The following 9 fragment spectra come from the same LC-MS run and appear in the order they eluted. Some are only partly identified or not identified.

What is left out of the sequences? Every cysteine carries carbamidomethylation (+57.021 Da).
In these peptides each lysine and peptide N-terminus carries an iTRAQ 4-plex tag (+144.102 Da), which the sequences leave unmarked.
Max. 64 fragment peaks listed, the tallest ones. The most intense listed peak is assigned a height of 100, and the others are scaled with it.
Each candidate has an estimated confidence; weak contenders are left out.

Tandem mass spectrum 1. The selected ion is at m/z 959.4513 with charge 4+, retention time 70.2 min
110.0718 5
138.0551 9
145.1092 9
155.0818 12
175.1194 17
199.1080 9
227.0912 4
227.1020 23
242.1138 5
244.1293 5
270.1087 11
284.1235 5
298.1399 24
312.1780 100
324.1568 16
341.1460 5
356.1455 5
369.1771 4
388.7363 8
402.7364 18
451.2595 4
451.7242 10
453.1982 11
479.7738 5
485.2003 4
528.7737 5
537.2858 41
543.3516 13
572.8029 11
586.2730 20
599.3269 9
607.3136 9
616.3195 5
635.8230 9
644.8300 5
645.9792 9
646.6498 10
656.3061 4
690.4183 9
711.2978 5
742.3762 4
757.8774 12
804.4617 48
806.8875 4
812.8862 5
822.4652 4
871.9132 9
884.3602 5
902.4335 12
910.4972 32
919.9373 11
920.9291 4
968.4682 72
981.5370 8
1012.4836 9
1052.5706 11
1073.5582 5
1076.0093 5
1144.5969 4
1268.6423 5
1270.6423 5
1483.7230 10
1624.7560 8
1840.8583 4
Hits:
1) KGS(+79.97)FNPGDASGPEAAGSPPEEGGTSEAAPNKDHR isolated at M+1 - firm
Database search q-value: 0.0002
Source protein: Rho GTPase-activating protein 45 (Arhgap45, Q3TBD2)
Fragment annotation: 175.1194 = y(1), 312.1780 = y(2), 910.4972 = y(6), 981.5370 = y(7), 1052.5706 = y(8), 1268.6423 = y(10), 1483.7230 = y(13), 742.3762 = y(13)++, 806.8875 = y(14)++, 919.9373 = y(16)++, 968.4682 = y(17)++, 645.9792 = y(17)+++, 1076.0093 = y(20)++, 902.4335 = b(5), 451.7242 = b(5)++, 586.2730 = b(8)++, 543.3516 = b(3)-H3PO4, 690.4183 = b(4)-H3PO4, 804.4617 = b(5)-H3PO4, 402.7364 = b(5)-H3PO4++, 451.2595 = b(6)-H3PO4++, 479.7738 = b(7)-H3PO4++, 1073.5582 = b(8)-H3PO4, 537.2858 = b(8)-H3PO4++, 1144.5969 = b(9)-H3PO4, 572.8029 = b(9)-H3PO4++, 616.3195 = b(10)-H3PO4++, 656.3061 = b(10)-H2O++, 644.8300 = b(11)-H3PO4++, 757.8774 = b(13)-H3PO4++, 155.0818 = int(PG), 199.1080 = int(PE-CO), 227.1020 = int(PE), 242.1138 = int(SGP), 270.1087 = int(PGD), 284.1235 = int(GPE), 298.1399 = int(PEA), 324.1568 = int(PPE), 341.1460 = int(PGDA), 356.1455 = int(PEE), 369.1771 = int(PEAA), 453.1982 = int(PPEE), 485.2003 = int(PGDASG), 599.3269 = int(PNKD), 110.0718 = immonium H, 145.1092 = intact tag

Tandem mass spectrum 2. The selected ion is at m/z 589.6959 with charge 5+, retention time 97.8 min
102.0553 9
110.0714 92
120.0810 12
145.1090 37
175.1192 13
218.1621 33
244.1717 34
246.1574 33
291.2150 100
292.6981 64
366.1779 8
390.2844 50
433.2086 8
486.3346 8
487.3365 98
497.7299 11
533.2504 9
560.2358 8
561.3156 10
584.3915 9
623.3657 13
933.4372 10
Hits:
1) TPFAEDQLHTVPERS(+79.97)PENSPPVK isolated at M+1 - tentative
2) TPFAEDQLHTVPERSPENS(+79.97)PPVK isolated at M+1 - speculative
3) TPFAEDQLHT(+79.97)VPERSPENSPPVK isolated at M+1 - speculative
These differ only in where the modification sits.
Source protein: Protein Shroom3 (Shroom3, Q9QXN0)
Fragment annotation (top candidate): 291.2150 = y(1), 390.2844 = y(2), 487.3365 = y(3), 244.1717 = y(3)++, 584.3915 = y(4), 292.6981 = y(4)++, 246.1574 = b(1), 561.3156 = b(4), 933.4372 = b(7), 218.1621 = a(1), 560.2358 = int(PFAED), 102.0553 = immonium E, 110.0714 = immonium H, 120.0810 = immonium F, 145.1090 = intact tag

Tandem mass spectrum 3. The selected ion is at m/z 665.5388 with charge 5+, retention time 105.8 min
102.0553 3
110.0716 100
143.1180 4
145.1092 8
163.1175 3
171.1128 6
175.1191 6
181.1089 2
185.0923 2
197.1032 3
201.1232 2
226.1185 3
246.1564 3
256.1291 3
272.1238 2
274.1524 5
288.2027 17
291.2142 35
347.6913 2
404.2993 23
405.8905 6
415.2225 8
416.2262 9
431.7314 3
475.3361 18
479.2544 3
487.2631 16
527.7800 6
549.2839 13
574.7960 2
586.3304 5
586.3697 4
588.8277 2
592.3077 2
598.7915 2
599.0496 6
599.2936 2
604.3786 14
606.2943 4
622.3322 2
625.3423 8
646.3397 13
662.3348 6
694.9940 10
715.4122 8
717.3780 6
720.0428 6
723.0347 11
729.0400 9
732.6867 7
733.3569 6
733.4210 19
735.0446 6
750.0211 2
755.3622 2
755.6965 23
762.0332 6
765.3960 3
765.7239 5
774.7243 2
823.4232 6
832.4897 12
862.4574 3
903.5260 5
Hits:
1) EAAAVGSSSKDERS(+79.97)PQNLSHAVEEALK isolated at M+1 - fair
2) EAAAVGSSSKDERS(+79.97)PQN(+0.98)LSHAVEEALK - speculative
The 1 Da shift has two readings: isotope or deamidation.
Source protein: Symplekin (Sympk, Q80X82)
Fragment annotation (top candidate): 291.2142 = y(1), 404.2993 = y(2), 475.3361 = y(3), 604.3786 = y(4), 733.4210 = y(5), 832.4897 = y(6), 903.5260 = y(7), 274.1524 = b(1), 416.2262 = b(3), 487.2631 = b(4), 586.3304 = b(5), 588.8277 = b(10)++, 646.3397 = b(11)++, 694.9940 = b(17)+++, 732.6867 = b(18)+++, 586.3697 = y(4)-H2O, 715.4122 = y(5)-H2O, 625.3423 = b(6)-H2O, 823.4232 = b(14)-H3PO4++, 246.1564 = a(1), 143.1180 = int(AV-CO), 171.1128 = int(AV), 201.1232 = int(LS), 226.1185 = int(PQ), 102.0553 = immonium E, 110.0716 = immonium H, 145.1092 = intact tag

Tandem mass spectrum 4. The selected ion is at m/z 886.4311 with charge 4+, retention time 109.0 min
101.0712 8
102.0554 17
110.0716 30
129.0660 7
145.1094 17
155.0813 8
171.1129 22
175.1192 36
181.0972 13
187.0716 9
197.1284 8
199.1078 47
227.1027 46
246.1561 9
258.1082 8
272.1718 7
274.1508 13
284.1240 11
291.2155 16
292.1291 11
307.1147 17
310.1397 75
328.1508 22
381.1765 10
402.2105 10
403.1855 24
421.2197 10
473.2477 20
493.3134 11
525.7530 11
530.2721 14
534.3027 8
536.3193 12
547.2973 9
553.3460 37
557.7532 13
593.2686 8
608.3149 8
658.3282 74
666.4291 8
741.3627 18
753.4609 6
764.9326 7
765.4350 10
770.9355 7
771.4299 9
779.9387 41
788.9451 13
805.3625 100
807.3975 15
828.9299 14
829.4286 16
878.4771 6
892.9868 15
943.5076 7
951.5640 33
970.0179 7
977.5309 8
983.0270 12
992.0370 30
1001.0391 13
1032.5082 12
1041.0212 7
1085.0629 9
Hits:
1) EQAGQM(+15.99)PETAAGEPTPEPPRTSS(+79.97)PTSLPPLAR isolated at M+2 - fair
2) EQAGQM(+15.99)PETAAGEPTPEPPRTS(+79.97)SPTSLPPLAR isolated at M+2 - speculative
3) EQAGQM(+15.99)PETAAGEPTPEPPRT(+79.97)SSPTSLPPLAR isolated at M+2 - speculative
These differ only in where the modification sits.
Source protein: Eukaryotic translation initiation factor 4 gamma 3 (Eif4g3, Q80XI3)
Fragment annotation (top candidate): 175.1192 = y(1), 246.1561 = y(2), 553.3460 = y(5), 666.4291 = y(6), 753.4609 = y(7), 951.5640 = y(9), 828.9299 = y(15)++, 1041.0212 = y(19)++, 274.1508 = b(1), 402.2105 = b(2), 473.2477 = b(3), 530.2721 = b(4), 658.3282 = b(5), 805.3625 = b(6), 536.3193 = y(5)-NH3, 779.9387 = y(15)-H3PO4++, 892.9868 = y(17)-H3PO4++, 943.5076 = y(18)-H3PO4++, 992.0370 = y(19)-H3PO4++, 1032.5082 = y(19)-NH3++, 1085.0629 = y(21)-H3PO4++, 741.3627 = b(6)-CH4SO, 129.0660 = int(AG), 171.1129 = int(PT-CO), 181.0972 = int(PT-H2O), 187.0716 = int(GE), 199.1078 = int(PT), 227.1027 = int(PE), 258.1082 = int(AGE), 284.1240 = int(GEP), 310.1397 = int(PET-H2O), 328.1508 = int(PET), 101.0712 = immonium Q, 102.0554 = immonium E, 145.1094 = intact tag, 829.4286 = y(15)++ 13C

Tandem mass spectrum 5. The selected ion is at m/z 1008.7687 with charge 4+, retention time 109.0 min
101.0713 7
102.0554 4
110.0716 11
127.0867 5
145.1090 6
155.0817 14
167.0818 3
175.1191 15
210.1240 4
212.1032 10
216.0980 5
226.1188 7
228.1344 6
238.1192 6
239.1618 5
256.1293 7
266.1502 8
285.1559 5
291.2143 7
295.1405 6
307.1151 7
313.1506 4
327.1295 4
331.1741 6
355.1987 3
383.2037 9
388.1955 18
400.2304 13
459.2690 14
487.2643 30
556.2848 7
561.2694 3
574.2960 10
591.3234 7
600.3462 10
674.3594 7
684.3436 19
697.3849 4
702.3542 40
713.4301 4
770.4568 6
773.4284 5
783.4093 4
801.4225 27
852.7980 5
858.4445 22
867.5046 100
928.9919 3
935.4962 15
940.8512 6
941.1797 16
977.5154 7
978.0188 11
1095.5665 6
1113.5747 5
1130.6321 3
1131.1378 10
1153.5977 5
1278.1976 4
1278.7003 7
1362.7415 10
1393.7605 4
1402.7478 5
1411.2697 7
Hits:
1) GEGVSQVGPGTPPAPES(+79.97)PRKPISGVQGNDPGISLPQR isolated at M+1 - fair
2) GEGVSQVGPGTPPAPES(+79.97)PRKPISGVQ(+0.98)GNDPGISLPQR - speculative
3) GEGVSQVGPGTPPAPESPRKPIS(+79.97)GVQGNDPGISLPQR isolated at M+1 - speculative
Source protein: 182 kDa tankyrase-1-binding protein (Tnks1bp1, P58871)
Fragment annotation (top candidate): 175.1191 = y(1), 400.2304 = y(3), 600.3462 = y(5), 713.4301 = y(6), 770.4568 = y(7), 867.5046 = y(8), 1153.5977 = y(11), 1130.6321 = y(20)++, 331.1741 = b(2), 388.1955 = b(3), 487.2643 = b(4), 574.2960 = b(5), 702.3542 = b(6), 801.4225 = b(7), 858.4445 = b(8), 1113.5747 = b(11), 383.2037 = y(3)-NH3, 1278.1976 = y(23)-H3PO4++, 556.2848 = b(5)-H2O, 684.3436 = b(6)-H2O, 783.4093 = b(7)-H2O, 459.2690 = a(4), 674.3594 = a(6), 773.4284 = a(7), 127.0867 = int(GP-CO), 155.0817 = int(GP), 212.1032 = int(GPG), 216.0980 = int(SQ), 226.1188 = int(PQ), 228.1344 = int(QV), 238.1192 = int(PGT-H2O), 256.1293 = int(PGT), 266.1502 = int(PPA), 285.1559 = int(QVG), 313.1506 = int(GPGT), 327.1295 = int(NDP), 355.1987 = int(PISG), 101.0713 = immonium Q, 102.0554 = immonium E, 145.1090 = intact tag, 1131.1378 = y(20)++ 13C, 1278.7003 = y(23)-H3PO4++ 13C

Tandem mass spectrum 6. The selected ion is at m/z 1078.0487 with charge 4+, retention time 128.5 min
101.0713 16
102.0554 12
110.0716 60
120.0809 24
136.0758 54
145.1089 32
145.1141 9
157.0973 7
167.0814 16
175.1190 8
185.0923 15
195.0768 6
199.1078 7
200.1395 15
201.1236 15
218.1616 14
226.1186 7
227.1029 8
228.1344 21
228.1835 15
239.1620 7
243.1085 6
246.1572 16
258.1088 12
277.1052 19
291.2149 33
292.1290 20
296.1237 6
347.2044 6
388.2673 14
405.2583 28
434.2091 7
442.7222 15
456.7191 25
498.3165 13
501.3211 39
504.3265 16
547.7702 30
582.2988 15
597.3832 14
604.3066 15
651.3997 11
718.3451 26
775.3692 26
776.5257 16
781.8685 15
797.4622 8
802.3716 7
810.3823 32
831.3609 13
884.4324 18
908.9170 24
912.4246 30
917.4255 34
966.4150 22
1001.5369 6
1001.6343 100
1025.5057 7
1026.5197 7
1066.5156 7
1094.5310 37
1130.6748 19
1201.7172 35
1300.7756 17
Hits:
1) TTQENGHIS(+79.97)PENQGVDITTYQELNLVAEPQKVNK isolated at M+2 - good
2) TTQENGHIS(+79.97)PENQGVDITTYQELN(+0.98)LVAEPQKVNK isolated at M+1 - speculative
The 1 Da shift has two readings: isotope or deamidation.
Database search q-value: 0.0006
Source protein: Condensin complex subunit 2 (Ncaph, Q8C156)
Fragment annotation (top candidate): 291.2149 = y(1), 405.2583 = y(2), 504.3265 = y(3), 776.5257 = y(4), 1001.6343 = y(6), 501.3211 = y(6)++, 1130.6748 = y(7), 1201.7172 = y(8), 1300.7756 = y(9), 246.1572 = b(1), 347.2044 = b(2), 604.3066 = b(4), 718.3451 = b(5), 775.3692 = b(6), 912.4246 = b(7), 456.7191 = b(7)++, 1025.5057 = b(8), 966.4150 = b(16)++, 1094.5310 = b(9)-H3PO4, 547.7702 = b(9)-H3PO4++, 781.8685 = b(13)-H3PO4++, 810.3823 = b(14)-H3PO4++, 917.4255 = b(16)-H3PO4++, 218.1616 = a(1), 884.4324 = a(7), 157.0973 = int(GV), 199.1078 = int(PE-CO), 200.1395 = int(LN-CO), 226.1186 = int(PQ), 227.1029 = int(PE), 228.1344 = int(LN), 243.1085 = int(NQ), 258.1088 = int(QE), 292.1290 = int(YQ), 498.3165 = int(PQK), 597.3832 = int(PQKV), 101.0713 = immonium Q, 102.0554 = immonium E, 110.0716 = immonium H, 136.0758 = immonium Y, 145.1089 = intact tag

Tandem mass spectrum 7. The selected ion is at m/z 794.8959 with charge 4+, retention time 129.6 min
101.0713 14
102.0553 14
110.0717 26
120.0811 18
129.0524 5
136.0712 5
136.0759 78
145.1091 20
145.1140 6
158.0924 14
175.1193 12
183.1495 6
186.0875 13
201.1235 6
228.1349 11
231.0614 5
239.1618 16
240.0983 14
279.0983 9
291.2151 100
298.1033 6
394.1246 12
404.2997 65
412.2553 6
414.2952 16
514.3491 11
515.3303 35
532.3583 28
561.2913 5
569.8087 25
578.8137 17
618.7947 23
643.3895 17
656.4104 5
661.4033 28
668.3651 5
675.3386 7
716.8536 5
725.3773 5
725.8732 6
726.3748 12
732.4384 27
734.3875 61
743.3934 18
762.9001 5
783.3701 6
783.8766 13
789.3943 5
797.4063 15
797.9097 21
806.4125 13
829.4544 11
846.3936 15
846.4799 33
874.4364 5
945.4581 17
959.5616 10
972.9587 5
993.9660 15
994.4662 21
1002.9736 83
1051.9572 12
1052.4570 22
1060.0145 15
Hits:
1) LRPSRS(+79.97)AEDLTDGSYDDILNAEQLK isolated at M+2 - tentative
2) LRPS(+79.97)RSAEDLTDGSYDDILNAEQLK isolated at M+2 - tentative
These differ only in where the modification sits.
Source protein: Armadillo repeat-containing protein 10 (Armc10, Q9D0L7)
Fragment annotation (top candidate): 291.2151 = y(1), 404.2997 = y(2), 532.3583 = y(3), 661.4033 = y(4), 732.4384 = y(5), 846.4799 = y(6), 959.5616 = y(7), 414.2952 = b(2), 561.2913 = b(8)++, 618.7947 = b(9)++, 675.3386 = b(10)++, 725.8732 = b(11)++, 783.3701 = b(12)++, 994.4662 = b(16)++, 1051.9572 = b(17)++, 514.3491 = y(3)-H2O, 515.3303 = y(3)-NH3, 643.3895 = y(4)-H2O, 829.4544 = y(6)-NH3, 412.2553 = b(6)-H3PO4++, 569.8087 = b(9)-H3PO4++, 716.8536 = b(11)-H2O++, 734.3875 = b(12)-H3PO4++, 762.9001 = b(13)-H3PO4++, 806.4125 = b(14)-H3PO4++, 846.3936 = b(14)-H2O++, 945.4581 = b(16)-H3PO4++, 1002.9736 = b(17)-H3PO4++, 158.0924 = int(NA-CO), 186.0875 = int(NA), 228.1349 = int(LN), 231.0614 = int(DD), 279.0983 = int(YD), 394.1246 = int(YDD), 101.0713 = immonium Q, 102.0553 = immonium E, 136.0759 = immonium Y, 145.1091 = intact tag, 726.3748 = b(11)++ 13C, 783.8766 = b(12)++ 13C, 1052.4570 = b(17)++ 13C

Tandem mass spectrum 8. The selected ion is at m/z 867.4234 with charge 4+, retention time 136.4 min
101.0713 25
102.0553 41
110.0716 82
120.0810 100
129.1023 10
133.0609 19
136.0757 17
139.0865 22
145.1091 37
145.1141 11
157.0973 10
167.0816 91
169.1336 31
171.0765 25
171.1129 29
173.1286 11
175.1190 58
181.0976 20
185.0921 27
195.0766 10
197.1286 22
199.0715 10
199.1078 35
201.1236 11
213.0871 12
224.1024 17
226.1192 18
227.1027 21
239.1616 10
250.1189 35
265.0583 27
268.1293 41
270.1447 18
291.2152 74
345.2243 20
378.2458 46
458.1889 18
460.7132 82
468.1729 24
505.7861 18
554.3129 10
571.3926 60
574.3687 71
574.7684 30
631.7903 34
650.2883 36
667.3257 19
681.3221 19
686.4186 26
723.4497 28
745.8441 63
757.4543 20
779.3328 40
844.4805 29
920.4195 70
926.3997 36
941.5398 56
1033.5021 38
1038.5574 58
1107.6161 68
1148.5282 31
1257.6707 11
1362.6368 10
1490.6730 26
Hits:
1) RDTSSNDIN(+0.98)GGVEPT(+79.97)PSTVSTPSPSADLLGLR isolated at M+1 - good
Source protein: AP-2 complex subunit alpha-1 (Ap2a1, P17426)
Fragment annotation: 175.1190 = y(1), 345.2243 = y(3), 571.3926 = y(5), 686.4186 = y(6), 757.4543 = y(7), 844.4805 = y(8), 941.5398 = y(9), 920.4195 = b(7), 460.7132 = b(7)++, 1033.5021 = b(8), 1148.5282 = b(9), 574.7684 = b(9)++, 631.7903 = b(11)++, 681.3221 = b(12)++, 1490.6730 = b(13), 745.8441 = b(13)++, 505.7861 = y(10)-H2O++, 1107.6161 = y(11)-H2O, 554.3129 = y(11)-H2O++, 458.1889 = int(NDIN(+0.98)), 102.0553 = immonium E, 145.1091 = intact tag

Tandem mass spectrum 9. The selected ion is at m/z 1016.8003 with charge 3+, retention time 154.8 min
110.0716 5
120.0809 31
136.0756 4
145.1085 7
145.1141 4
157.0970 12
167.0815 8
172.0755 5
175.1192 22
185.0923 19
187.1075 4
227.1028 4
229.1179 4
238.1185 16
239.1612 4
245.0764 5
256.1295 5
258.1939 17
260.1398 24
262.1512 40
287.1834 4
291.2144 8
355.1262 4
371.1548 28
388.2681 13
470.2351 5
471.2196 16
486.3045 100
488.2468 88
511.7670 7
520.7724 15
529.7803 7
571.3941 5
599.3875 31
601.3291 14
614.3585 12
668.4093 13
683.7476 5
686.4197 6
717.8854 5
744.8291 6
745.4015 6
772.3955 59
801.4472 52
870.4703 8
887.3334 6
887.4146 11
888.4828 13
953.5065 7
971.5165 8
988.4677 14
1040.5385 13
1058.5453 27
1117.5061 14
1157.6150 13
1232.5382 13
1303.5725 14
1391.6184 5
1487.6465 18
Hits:
1) LLDLSDSTS(+79.97)VASFPSADETDGNLPESR isolated at M+1 - tentative
2) LLDLSDST(+79.97)SVASFPSADETDGNLPESR isolated at M+1 - speculative
These differ only in where the modification sits.
Source protein: Rho-associated protein kinase 1 (Rock1, P70335)
Fragment annotation (top candidate): 175.1192 = y(1), 262.1512 = y(2), 488.2468 = y(4), 601.3291 = y(5), 772.3955 = y(7), 887.4146 = y(8), 988.4677 = y(9), 1117.5061 = y(10), 1232.5382 = y(11), 1303.5725 = y(12), 1487.6465 = y(14), 258.1939 = b(1), 486.3045 = b(3), 599.3875 = b(4), 686.4197 = b(5), 801.4472 = b(6), 888.4828 = b(7), 470.2351 = y(4)-H2O, 471.2196 = y(4)-NH3, 668.4093 = b(5)-H2O, 870.4703 = b(7)-H2O, 971.5165 = b(8)-H2O, 1058.5453 = b(9)-H3PO4, 1157.6150 = b(10)-H3PO4, 571.3941 = a(4), 157.0970 = int(PS-CO), 167.0815 = int(PS-H2O), 185.0923 = int(PS), 227.1028 = int(PE), 229.1179 = int(LD), 238.1185 = int(PSA-H2O), 245.0764 = int(DE), 256.1295 = int(PSA), 371.1548 = int(PSAD), 120.0809 = immonium F, 145.1085 = intact tag

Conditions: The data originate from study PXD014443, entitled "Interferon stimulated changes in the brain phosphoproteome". The sample was obtained from Mus musculus. Conditions of this sample: material: primary astrocytes; extract: singly phosphorylated peptides; fraction: 2. Protein cleavage by trypsin. The measurements were made on Q Exactive.